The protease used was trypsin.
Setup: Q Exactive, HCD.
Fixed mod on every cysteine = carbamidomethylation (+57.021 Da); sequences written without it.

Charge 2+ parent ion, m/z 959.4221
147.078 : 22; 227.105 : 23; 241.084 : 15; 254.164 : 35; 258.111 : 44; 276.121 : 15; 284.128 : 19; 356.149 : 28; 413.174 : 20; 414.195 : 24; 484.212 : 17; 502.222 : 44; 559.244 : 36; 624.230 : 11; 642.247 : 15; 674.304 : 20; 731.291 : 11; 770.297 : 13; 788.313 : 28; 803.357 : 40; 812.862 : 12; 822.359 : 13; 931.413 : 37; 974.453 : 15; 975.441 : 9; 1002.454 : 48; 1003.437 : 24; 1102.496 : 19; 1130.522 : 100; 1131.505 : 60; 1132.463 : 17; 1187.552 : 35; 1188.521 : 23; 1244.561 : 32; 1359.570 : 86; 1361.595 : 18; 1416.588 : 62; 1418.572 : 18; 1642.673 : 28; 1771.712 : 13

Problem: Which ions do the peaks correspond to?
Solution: 1130.52 b9, 1359.57 b12, 1416.59 b13, 1002.45 b8, 502.22 y4, 258.11 y2-H2O, 803.36 b6, 931.41 b7, 559.24 y5, 254.16 b2, 1187.55 b10, 1244.56 b11, 788.31 y8, 1642.67 b15, 356.15 int PEE, 414.20 b3, 227.11 int PE, 147.08 y1, 674.30 b5, 413.17 int GPEE, 284.13 int GPE, 484.21 y4-H2O, 974.45 a8, 276.12 y2, 770.30 y8-H2O, 1771.71 b16, 812.86 b15-H2O²⁺, 731.29 y7

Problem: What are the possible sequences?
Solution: {"RPCPYEQAQGGDGPEEQ": "almost certain, 99%"}